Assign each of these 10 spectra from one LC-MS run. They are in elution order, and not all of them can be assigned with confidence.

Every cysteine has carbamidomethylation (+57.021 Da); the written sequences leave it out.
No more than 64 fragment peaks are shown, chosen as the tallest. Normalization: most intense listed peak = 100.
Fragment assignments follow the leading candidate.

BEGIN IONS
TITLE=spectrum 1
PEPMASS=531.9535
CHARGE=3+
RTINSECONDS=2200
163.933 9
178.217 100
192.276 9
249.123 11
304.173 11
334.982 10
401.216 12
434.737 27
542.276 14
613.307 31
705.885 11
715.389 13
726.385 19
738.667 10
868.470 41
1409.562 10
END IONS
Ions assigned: 401.216 is y3, 434.737 is y6^2, 542.276 is b6, 613.307 is b7, 726.385 is b8, 868.470 is y6
Call: RSPGGSALPK(gg)QPER (confidence 90%)
Modifications: a diglycine remnant of ubiquitin on K10 | Calculated mass: 1592.8383 Da | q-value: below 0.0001 | Measured neutral mass: 1592.839 Da | Stretches of unproven order: R1-S6, P9-Q11, P12-R14

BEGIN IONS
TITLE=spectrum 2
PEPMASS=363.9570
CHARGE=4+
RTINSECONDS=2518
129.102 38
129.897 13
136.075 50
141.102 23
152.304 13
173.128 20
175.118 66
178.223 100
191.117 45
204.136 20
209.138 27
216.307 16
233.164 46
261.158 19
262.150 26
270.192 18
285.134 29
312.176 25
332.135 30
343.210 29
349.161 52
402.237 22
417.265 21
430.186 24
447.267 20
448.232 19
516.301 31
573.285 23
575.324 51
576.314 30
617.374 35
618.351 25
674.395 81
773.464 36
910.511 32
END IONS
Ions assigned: 175.118 is y1, 233.164 is a2, 261.158 is b2, 262.150 is y2, 349.161 is PNH internal, 448.232 is PNHV internal, 575.324 is y4, 674.395 is y5, 773.464 is y6, 910.511 is y7
Call: IFAPNHVVAK(gg)SR (confidence 99%)
Modifications: a diglycine remnant of ubiquitin on K10 | Calculated mass: 1451.7997 Da | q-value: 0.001 | Measured neutral mass: 1451.799 Da | Stretches of unproven order: I1-F2, A3-N5, A9-K10

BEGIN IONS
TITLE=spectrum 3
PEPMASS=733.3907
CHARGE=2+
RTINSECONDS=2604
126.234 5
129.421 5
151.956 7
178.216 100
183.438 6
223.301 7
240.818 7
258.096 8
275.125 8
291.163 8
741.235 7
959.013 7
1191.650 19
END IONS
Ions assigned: 275.125 is b2, 1191.650 is y9
Call: HHPQVLSMK(gg)FK (confidence 50%); alternatively HHPQVLSMKFK(gg) (confidence 5%)
Measured neutral mass: 1464.767 Da

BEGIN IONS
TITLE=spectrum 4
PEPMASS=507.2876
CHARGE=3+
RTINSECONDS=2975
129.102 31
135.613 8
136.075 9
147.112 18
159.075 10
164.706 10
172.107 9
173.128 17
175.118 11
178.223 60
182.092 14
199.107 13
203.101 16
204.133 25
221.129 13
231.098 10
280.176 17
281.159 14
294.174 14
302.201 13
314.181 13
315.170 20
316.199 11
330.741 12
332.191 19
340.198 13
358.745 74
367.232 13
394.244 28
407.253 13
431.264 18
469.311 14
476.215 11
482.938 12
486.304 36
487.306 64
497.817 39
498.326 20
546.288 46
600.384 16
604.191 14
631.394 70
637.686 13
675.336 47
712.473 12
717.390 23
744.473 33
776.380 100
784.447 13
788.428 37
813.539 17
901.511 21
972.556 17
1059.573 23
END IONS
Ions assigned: 129.102 is y1-18, 147.112 is y1, 204.133 is y2, 314.181 is y3-18, 315.170 is y3-17, 316.199 is b4^2, 332.191 is y3, 431.264 is y4, 469.311 is K(gg)LI internal, 546.288 is y5, 631.394 is b4, 675.336 is y6, 744.473 is b5, 776.380 is y7
Call: KFK(gg)LITEDVQGK (confidence 50%); alternatively K(gg)FKLITEDVQGK (confidence 45%)
Measured neutral mass: 1518.841 Da

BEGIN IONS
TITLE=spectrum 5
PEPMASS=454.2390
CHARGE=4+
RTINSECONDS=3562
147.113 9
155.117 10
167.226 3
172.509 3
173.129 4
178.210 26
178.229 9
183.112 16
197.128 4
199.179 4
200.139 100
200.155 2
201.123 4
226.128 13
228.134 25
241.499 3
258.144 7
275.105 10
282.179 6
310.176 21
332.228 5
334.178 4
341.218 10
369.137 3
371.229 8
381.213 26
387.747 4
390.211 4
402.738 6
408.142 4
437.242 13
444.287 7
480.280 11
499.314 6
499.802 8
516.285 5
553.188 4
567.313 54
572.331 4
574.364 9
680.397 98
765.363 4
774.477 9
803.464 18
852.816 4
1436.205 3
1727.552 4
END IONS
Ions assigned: 147.113 is y1, 332.228 is y3, 387.747 is y6^2, 408.142 is b3, 444.287 is y7^2, 499.314 is y8-18^2, 499.802 is y8-17^2, 553.188 is b4-18, 574.364 is y4, 774.477 is y6
Call: EDYYDIQLSIK(gg)GKK (confidence 85%)
Modifications: a diglycine remnant of ubiquitin on K11 | Calculated mass: 1812.9258 Da | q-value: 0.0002 | Measured neutral mass: 1812.927 Da | Stretches of unproven order: E1-Y3, Y4-Q7, S9-I10, G12-K13

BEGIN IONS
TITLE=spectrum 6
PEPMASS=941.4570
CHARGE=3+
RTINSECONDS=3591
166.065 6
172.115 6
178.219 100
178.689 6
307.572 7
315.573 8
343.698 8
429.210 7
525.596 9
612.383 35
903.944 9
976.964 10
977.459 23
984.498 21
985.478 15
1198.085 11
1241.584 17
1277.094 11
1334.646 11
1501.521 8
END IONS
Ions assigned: 429.210 is b5, 612.383 is y5, 976.964 is y17^2, 984.498 is y8
Call: GVNASAQK(gg)FATDGEGYKPCDPQVIR (confidence 50%); alternatively GVNASAQKFATDGEGYK(gg)PCDPQVIR (confidence 5%)
Measured neutral mass: 2821.349 Da

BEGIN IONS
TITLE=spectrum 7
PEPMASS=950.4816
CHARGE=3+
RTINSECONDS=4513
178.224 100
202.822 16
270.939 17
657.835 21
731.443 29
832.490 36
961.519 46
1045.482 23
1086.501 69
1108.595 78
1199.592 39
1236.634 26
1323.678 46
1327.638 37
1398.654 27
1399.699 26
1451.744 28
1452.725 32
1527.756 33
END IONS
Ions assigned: 731.443 is y6, 832.490 is y7, 961.519 is y8, 1086.501 is b10, 1108.595 is y9, 1199.592 is b11, 1236.634 is y10, 1323.678 is y11, 1327.638 is b12, 1451.744 is y13
Call: LSELDDRADALQAGASQFETSAAK(gg)LK (confidence 90%)
Modifications: a diglycine remnant of ubiquitin on K24 | Calculated mass: 2848.4203 Da | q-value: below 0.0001 | Measured neutral mass: 2848.423 Da | Stretches of unproven order: L1-A10, G14-A15, S21-K26

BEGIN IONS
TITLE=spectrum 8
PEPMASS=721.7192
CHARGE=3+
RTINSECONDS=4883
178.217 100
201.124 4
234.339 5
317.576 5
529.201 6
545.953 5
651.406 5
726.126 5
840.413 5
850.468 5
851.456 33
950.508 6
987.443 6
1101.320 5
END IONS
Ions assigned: 840.413 is b8-18, 851.456 is y7, 950.508 is y8, 987.443 is b9
Call: K(gg)MAAGDIGELLVPHMPTIR (confidence 60%)
Measured neutral mass: 2162.136 Da

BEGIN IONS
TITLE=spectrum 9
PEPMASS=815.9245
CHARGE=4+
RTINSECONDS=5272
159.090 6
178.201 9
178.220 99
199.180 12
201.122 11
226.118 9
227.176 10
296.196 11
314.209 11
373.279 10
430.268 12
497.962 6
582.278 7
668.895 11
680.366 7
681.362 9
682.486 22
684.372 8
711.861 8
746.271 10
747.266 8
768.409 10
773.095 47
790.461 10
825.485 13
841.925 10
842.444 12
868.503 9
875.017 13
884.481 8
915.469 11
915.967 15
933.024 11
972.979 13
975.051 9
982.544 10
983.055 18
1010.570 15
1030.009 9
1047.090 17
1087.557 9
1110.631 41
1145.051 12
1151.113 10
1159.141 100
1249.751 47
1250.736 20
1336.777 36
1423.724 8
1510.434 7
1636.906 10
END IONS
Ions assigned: 226.118 is PGA internal, 296.196 is VVP internal, 430.268 is y4, 746.271 is b7, 773.095 is y22^3, 868.503 is y15^2, 933.024 is y16^2, 982.544 is y17^2, 1110.631 is y21^2, 1159.141 is y22^2, 1636.906 is y14
Call: NAIDDGCVVPGAGAVEVAMAEALIKHK(gg)PSVK (confidence 45%); alternatively NAIDDGCVVPGAGAVEVAMAEALIK(gg)HKPSVK (confidence 40%)
Measured neutral mass: 3259.669 Da

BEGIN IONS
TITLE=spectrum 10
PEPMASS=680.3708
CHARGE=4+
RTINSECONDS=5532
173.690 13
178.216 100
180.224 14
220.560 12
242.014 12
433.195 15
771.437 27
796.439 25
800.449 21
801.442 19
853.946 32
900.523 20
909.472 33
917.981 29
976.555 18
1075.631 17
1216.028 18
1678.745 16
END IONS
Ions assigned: 771.437 is b7, 796.439 is y14^2, 853.946 is y15^2, 909.472 is y16-17^2, 917.981 is y16^2, 976.555 is y8, 1075.631 is y9
Call: SK(gg)TGLGLLQDSGLCVVADKLNFIR (confidence 90%)
Modifications: a diglycine remnant of ubiquitin on K2 | Calculated mass: 2717.4534 Da | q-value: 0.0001 | Measured neutral mass: 2717.454 Da | Stretches of unproven order: S1-L7, S11-V15, A17-R24

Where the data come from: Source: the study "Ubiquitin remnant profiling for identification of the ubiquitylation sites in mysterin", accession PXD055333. Sampled organism(s): Homo sapiens. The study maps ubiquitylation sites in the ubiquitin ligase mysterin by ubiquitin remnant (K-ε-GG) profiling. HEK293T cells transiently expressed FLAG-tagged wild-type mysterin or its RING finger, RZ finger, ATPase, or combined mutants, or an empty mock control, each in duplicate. Conditions of this sample: strain: HEK293T; material: cells; genotype: mysterin ATPase mutant (K2426A/K2775A) overexpression; extract: K-ε-GG ubiquitin remnant peptide enrichment. Proteins were subjected to digestion with trypsin. The instrument in this experiment was Orbitrap Fusion Lumos; ions were fragmented by HCD.